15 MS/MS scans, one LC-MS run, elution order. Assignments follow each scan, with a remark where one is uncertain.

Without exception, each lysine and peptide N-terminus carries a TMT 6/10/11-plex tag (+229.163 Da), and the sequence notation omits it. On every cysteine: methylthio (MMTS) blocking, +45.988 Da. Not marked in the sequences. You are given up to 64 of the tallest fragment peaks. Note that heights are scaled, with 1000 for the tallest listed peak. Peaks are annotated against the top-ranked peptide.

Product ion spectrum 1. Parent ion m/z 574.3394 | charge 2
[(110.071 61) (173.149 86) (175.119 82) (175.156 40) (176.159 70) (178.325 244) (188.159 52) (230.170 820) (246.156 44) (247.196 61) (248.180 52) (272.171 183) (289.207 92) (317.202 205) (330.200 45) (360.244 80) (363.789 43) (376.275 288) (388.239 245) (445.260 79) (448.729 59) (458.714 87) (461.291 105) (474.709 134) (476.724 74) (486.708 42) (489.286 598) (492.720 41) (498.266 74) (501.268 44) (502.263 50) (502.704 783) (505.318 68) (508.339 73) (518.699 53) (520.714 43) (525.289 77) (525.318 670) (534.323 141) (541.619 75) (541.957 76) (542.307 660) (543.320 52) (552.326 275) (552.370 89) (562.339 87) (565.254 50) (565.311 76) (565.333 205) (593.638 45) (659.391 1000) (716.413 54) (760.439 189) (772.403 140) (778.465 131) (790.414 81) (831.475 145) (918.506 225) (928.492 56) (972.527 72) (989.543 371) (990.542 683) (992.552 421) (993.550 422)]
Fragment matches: 230.170 = whole tag, 289.207 = a_1, 317.202 = b_1, 330.200 = y_4(2+), 360.244 = a_2, 376.275 = y_1, 388.239 = b_2, 461.291 = a_3, 489.286 = b_3, 505.318 = y_2, 562.339 = y_3, 565.333 = precursor-H2O(2+), 659.391 = y_4, 760.439 = y_5, 772.403 = b_6, 831.475 = y_6
Rank 1: SATPGEK
How sure: probable
Precursor mass error: -0.7 ppm
Measured neutral mass: 1146.664 Da

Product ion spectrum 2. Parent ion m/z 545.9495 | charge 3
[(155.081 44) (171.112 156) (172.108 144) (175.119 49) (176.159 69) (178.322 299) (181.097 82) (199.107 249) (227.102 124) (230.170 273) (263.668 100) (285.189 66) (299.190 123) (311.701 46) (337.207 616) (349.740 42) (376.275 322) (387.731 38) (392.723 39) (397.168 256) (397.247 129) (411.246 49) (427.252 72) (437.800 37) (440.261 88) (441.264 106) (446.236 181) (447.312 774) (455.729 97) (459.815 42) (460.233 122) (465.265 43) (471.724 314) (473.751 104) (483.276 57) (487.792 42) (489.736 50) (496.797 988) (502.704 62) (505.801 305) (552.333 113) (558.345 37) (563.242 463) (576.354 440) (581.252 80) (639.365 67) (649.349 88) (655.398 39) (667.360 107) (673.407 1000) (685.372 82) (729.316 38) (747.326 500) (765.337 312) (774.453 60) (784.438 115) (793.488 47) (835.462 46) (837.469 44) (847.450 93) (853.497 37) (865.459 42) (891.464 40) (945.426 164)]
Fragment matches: 171.112 = internal PT-CO, 181.097 = internal PT-H2O, 199.107 = internal PT, 227.102 = internal PE, 230.170 = whole tag, 337.207 = y_4(2+), 376.275 = y_1, 387.731 = y_5(2+), 397.168 = b_1, 427.252 = y_6-H2O(2+), 447.312 = y_2, 483.276 = b_3-H3PO4, 558.345 = y_3-H2O, 563.242 = b_3-H2O, 576.354 = y_3, 581.252 = b_3, 655.398 = y_4-H2O, 667.360 = b_5-H3PO4, 673.407 = y_4, 747.326 = b_5-H2O, 765.337 = b_5, 774.453 = y_5, 853.497 = y_6-H2O, 865.459 = b_7-H3PO4, 945.426 = b_7-H2O
Rank 1: S[+79.9663]PSPSPTPEAK
How sure: probable
Precursor mass error: -3.4 ppm
Measured neutral mass: 1634.827 Da

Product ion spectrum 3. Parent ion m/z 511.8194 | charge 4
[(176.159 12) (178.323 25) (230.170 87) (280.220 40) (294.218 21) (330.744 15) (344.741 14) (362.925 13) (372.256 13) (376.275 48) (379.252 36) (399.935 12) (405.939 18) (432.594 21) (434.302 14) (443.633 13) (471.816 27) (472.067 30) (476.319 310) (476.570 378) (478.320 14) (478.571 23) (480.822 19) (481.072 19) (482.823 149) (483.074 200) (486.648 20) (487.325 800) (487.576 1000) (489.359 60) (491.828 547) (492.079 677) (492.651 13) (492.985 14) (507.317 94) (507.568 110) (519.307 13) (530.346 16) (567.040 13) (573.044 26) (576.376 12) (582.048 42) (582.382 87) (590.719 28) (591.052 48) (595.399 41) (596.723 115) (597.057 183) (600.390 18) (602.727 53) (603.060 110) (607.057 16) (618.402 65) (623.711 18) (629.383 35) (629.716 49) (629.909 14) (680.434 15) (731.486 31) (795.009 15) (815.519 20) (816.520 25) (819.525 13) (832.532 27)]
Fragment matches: 230.170 = whole tag, 294.218 = b_1(2+), 344.741 = b_2(2+), 376.275 = y_1, 379.252 = b_3-H3PO4(2+), 487.325 = precursor-H3PO4(4+), 487.576 = precursor-H3PO4(4+)+i, 489.359 = y_2, 507.317 = precursor-H2O(4+), 507.568 = precursor-NH3(4+), 519.307 = b_7(3+), 595.399 = y_6(2+), 600.390 = y_3-H2O, 618.402 = y_3, 629.909 = y_7-H3PO4(2+), 680.434 = y_8-H3PO4(2+), 731.486 = y_4, 832.532 = y_5
Rank 1: KTS[+79.9663]KTIELK
How sure: probable
Precursor mass error: -1.5 ppm
Measured neutral mass: 2043.248 Da

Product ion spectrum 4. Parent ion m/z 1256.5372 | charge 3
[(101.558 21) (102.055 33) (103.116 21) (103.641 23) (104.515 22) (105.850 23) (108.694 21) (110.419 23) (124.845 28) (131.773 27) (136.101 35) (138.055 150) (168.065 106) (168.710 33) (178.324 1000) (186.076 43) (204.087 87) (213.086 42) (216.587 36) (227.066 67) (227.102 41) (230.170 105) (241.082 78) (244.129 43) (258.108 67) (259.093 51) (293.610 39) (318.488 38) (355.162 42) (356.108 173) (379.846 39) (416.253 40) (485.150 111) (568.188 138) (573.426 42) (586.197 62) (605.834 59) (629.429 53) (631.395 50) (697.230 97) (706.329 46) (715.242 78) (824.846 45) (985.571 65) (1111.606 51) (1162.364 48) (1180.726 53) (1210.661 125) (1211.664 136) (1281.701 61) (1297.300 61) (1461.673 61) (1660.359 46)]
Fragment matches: none made
Rank 1: unknown
Measured neutral mass: 3766.590 Da

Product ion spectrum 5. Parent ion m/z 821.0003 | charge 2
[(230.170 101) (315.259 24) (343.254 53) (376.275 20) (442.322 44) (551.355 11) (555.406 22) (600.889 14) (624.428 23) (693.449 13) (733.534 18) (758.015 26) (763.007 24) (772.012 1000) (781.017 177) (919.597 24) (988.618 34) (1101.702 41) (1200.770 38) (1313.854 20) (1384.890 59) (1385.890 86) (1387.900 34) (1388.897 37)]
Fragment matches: 230.170 = whole tag, 315.259 = a_1, 343.254 = b_1, 376.275 = y_1, 442.322 = b_2, 551.355 = y_6-H3PO4(2+), 555.406 = b_3, 600.889 = y_7-H3PO4(2+), 624.428 = b_4-H3PO4, 733.534 = y_2, 772.012 = precursor-H3PO4(2+), 919.597 = y_4, 988.618 = y_5-H3PO4, 1101.702 = y_6-H3PO4, 1200.770 = y_7-H3PO4
Rank 1: LVLS[+79.9663]GEKK
How sure: probable
Precursor mass error: -1.3 ppm
Measured neutral mass: 1639.986 Da

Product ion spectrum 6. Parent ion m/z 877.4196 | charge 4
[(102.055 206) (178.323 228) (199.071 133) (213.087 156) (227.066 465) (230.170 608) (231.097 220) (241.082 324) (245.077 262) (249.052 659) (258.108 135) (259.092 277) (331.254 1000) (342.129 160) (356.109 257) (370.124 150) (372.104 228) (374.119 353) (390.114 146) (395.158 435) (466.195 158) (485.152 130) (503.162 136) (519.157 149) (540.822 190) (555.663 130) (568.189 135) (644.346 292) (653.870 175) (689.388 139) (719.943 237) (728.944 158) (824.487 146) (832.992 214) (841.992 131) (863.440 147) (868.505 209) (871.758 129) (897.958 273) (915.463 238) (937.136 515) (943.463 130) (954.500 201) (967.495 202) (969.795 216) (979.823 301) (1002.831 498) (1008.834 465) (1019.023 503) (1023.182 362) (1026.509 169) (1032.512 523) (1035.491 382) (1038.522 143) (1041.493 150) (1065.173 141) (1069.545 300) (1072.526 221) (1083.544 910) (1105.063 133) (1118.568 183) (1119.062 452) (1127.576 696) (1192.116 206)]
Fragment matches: none made
Rank 1: not identified
Measured neutral mass: 3505.649 Da

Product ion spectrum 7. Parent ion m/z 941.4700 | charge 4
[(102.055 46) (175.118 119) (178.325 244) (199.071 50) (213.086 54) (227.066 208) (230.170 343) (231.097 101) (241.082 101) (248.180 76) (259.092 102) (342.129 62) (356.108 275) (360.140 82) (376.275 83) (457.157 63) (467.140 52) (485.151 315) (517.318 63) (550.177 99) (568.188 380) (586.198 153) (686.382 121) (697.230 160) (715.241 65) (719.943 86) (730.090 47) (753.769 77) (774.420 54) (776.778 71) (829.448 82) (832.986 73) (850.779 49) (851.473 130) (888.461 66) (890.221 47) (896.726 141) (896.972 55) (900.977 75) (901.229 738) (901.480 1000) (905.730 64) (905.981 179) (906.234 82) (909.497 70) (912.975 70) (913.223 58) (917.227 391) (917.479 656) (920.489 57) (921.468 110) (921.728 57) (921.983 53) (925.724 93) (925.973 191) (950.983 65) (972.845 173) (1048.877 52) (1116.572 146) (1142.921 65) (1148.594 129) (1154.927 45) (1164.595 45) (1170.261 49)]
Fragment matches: 102.055 = immonium E, 175.118 = y_1, 230.170 = whole tag, 517.318 = b_3, 686.382 = y_6-CH4SO, 774.420 = b_5, 851.473 = b_11(2+), 888.461 = b_6, 1116.572 = b_8
Rank 1: SSLQENLDLKDKQAS[+79.9663]EENTDVETVM[+15.9949]R
How sure: unlikely
Other candidates: SSLQENLDLKDKQASEENT[+79.9663]DVETVM[+15.9949]R - unlikely; SSLQENLDLKDKQASEENTDVET[+79.9663]VM[+15.9949]R - unlikely
Same sequence; the site is what is uncertain.
Measured neutral mass: 3761.851 Da

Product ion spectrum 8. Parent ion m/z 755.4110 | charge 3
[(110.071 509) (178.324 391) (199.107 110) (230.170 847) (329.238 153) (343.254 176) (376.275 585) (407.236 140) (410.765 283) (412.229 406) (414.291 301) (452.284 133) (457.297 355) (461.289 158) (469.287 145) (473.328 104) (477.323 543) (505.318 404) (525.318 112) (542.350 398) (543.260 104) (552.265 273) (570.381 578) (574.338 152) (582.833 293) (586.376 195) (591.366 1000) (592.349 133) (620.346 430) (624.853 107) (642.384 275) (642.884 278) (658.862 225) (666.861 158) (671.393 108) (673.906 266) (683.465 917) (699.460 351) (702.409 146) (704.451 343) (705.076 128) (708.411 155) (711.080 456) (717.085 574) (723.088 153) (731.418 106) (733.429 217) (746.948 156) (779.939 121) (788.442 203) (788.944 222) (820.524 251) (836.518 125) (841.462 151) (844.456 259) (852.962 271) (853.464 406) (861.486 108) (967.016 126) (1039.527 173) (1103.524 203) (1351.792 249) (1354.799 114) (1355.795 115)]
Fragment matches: none made
Rank 1: no peptide assigned
Measured neutral mass: 2263.211 Da

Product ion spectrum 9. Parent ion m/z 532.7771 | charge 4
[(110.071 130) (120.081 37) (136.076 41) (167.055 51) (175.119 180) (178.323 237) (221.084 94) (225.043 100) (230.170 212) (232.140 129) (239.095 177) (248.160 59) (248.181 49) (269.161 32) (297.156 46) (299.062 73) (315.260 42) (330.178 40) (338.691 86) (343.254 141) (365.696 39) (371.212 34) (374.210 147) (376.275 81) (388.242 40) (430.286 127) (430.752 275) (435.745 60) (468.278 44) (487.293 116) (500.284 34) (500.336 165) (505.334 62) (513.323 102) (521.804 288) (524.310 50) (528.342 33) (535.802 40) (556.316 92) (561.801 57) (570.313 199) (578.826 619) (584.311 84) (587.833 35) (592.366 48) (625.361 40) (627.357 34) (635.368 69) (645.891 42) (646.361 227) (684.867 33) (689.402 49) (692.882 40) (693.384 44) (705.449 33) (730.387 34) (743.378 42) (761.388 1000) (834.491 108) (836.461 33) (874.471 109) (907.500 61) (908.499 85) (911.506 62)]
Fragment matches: 110.071 = immonium H, 175.119 = y_1, 230.170 = whole tag, 315.260 = a_1, 330.178 = y_5-NH3(2+), 338.691 = y_5(2+), 343.254 = b_1, 365.696 = y_6-NH3(2+), 374.210 = y_6(2+), 430.286 = b_2, 430.752 = y_7(2+), 468.278 = y_3, 487.293 = y_8(2+), 513.323 = b_3-H2O, 521.804 = y_9-H3PO4(2+), 578.826 = y_10-H3PO4(2+), 635.368 = y_11-H3PO4(2+), 646.361 = b_4, 692.882 = y_12-H3PO4(2+), 693.384 = y_12-H3PO4(2+)+i, 730.387 = y_6-NH3, 743.378 = b_5-H2O, 761.388 = b_5, 874.471 = b_6
Rank 1: LSTDDLNS[+79.9663]LIAHAHRR
How sure: confident
Precursor mass error: +0.2 ppm
Measured neutral mass: 2127.079 Da

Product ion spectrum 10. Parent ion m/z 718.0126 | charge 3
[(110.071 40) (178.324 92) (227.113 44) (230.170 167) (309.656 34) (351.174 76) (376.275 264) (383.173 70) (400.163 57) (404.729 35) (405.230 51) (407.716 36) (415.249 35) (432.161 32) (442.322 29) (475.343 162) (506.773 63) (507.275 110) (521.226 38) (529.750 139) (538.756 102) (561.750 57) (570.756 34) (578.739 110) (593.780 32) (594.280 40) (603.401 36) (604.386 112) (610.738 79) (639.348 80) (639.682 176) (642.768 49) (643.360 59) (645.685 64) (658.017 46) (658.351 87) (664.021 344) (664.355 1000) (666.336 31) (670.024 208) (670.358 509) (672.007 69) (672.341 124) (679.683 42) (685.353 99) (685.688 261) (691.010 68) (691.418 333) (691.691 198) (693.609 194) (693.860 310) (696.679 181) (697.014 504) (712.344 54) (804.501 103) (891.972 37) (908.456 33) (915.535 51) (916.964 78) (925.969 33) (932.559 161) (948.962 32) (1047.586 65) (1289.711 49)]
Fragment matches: 230.170 = whole tag, 376.275 = y_1, 383.173 = b_4-H3PO4(2+), 432.161 = b_4(2+), 475.343 = y_2, 561.750 = b_7-H3PO4(2+), 604.386 = y_3, 610.738 = b_7(2+), 685.353 = precursor-H3PO4(3+), 691.418 = y_4, 696.679 = precursor-CH4SO(3+), 804.501 = y_5, 915.535 = y_6-NH3, 932.559 = y_6, 1047.586 = y_7, 1289.711 = y_9
Rank 1: M[+15.9949]CRT[+79.9663]LEDQLSEVK
How sure: confident
Precursor mass error: -1.0 ppm
Measured neutral mass: 2151.016 Da

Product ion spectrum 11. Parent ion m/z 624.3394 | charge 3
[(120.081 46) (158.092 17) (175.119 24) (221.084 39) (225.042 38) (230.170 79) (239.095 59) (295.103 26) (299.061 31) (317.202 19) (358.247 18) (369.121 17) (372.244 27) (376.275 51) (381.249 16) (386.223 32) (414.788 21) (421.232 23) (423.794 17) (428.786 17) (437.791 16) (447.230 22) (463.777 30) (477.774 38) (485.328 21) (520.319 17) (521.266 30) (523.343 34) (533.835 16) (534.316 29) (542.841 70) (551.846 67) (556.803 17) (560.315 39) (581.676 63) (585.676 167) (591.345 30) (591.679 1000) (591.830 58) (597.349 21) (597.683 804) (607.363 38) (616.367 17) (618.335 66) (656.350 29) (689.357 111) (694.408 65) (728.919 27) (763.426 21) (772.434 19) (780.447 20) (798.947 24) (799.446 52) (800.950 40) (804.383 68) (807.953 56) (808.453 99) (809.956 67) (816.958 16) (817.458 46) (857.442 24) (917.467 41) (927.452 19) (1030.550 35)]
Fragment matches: 230.170 = whole tag, 317.202 = b_1, 372.244 = y_4-H3PO4(2+), 376.275 = y_1, 386.223 = b_2-H2O, 421.232 = y_4(2+), 428.786 = y_5-H3PO4(2+), 477.774 = y_5(2+), 485.328 = y_6-H3PO4(2+), 534.316 = y_6(2+), 542.841 = y_7-H3PO4(2+), 591.679 = precursor-H3PO4(3+), 591.830 = y_7(2+), 618.335 = precursor-H2O(3+), 689.357 = b_5, 728.919 = y_11-H3PO4(2+), 804.383 = b_6, 917.467 = b_7, 1030.550 = b_8
Rank 1: SSLDGDIIRT[+79.9663]QK
How sure: possible
Measured neutral mass: 1869.996 Da

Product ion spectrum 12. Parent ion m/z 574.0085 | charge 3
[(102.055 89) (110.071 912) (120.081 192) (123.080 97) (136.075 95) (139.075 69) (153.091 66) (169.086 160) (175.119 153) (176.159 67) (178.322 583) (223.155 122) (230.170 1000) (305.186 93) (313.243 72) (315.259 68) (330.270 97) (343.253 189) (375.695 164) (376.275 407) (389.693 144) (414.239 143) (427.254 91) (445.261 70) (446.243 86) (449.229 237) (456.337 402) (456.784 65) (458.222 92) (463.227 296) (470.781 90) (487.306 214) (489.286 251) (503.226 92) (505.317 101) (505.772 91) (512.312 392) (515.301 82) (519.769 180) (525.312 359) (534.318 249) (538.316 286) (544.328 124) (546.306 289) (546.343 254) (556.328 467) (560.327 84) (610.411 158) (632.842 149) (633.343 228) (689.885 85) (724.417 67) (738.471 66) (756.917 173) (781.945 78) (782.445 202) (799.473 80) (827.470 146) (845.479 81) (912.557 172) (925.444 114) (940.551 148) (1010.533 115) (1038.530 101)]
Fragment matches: 102.055 = immonium E, 120.081 = immonium F, 136.075 = immonium Y, 175.119 = y_1, 230.170 = whole tag, 315.259 = a_1, 343.253 = b_1, 427.254 = y_6(2+), 456.337 = b_2, 560.327 = y_4-NH3, 610.411 = b_4, 632.842 = y_10(2+), 633.343 = y_10(2+)+i, 738.471 = b_5
Rank 1: LIPGQEYIFRVR
How sure: probable
Precursor mass error: +0.1 ppm
Measured neutral mass: 1719.004 Da

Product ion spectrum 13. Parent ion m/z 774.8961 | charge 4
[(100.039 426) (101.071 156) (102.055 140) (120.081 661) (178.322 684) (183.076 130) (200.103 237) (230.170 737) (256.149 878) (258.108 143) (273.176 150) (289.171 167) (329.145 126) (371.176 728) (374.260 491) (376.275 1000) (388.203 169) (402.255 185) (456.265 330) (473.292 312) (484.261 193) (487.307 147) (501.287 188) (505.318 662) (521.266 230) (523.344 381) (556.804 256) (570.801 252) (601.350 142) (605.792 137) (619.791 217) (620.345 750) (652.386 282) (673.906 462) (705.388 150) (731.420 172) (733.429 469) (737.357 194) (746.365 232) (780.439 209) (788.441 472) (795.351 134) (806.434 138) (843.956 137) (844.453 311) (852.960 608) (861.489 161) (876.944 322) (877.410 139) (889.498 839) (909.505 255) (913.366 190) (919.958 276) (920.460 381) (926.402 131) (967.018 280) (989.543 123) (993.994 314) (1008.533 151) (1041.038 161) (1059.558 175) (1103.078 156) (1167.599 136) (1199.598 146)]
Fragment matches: none made
Rank 1: none found
Measured neutral mass: 3095.555 Da

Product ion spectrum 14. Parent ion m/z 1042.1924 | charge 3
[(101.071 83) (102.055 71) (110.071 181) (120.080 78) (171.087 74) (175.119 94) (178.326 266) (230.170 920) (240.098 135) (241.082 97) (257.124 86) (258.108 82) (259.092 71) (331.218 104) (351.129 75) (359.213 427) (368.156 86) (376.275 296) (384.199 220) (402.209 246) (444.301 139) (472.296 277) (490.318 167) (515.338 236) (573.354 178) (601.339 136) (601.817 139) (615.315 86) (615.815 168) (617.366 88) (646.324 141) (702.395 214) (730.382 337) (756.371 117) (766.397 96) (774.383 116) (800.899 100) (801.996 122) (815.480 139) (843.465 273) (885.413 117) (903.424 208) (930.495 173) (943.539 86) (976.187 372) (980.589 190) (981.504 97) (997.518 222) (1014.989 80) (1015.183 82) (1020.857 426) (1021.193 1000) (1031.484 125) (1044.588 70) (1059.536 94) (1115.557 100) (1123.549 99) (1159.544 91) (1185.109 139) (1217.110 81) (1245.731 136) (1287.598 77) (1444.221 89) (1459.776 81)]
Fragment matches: none made
Rank 1: no reliable match
Measured neutral mass: 3123.555 Da

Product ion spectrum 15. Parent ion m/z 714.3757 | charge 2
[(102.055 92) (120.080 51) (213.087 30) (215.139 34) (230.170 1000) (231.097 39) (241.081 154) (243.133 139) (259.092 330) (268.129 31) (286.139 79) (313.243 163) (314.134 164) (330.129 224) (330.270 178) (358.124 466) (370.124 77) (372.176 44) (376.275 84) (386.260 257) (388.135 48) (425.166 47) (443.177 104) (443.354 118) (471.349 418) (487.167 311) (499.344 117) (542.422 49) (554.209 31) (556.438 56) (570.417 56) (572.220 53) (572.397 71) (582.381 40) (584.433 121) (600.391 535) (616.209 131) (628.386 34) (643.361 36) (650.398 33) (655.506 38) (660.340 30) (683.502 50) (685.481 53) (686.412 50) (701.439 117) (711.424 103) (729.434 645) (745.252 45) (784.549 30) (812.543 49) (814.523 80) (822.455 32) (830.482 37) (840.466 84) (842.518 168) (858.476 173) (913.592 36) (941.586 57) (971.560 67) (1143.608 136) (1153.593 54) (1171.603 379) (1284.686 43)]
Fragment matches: none made
Rank 1: unassigned
Measured neutral mass: 1426.737 Da

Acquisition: Sample organism: Mus musculus. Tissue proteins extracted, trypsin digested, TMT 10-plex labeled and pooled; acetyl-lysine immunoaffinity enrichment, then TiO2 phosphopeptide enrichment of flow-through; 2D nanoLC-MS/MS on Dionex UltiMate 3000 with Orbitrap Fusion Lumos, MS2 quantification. Sample details: strain: C57BL/6J; material: quadriceps muscle; extract: TiO2 phosphopeptide enrichment (acetyl-lysine flow-through); sex: female; mixed groups: young, aged, aged + Corylin, pooled reference. Proteins were digested with trypsin. The experiment used Orbitrap Fusion Lumos as its mass spectrometer.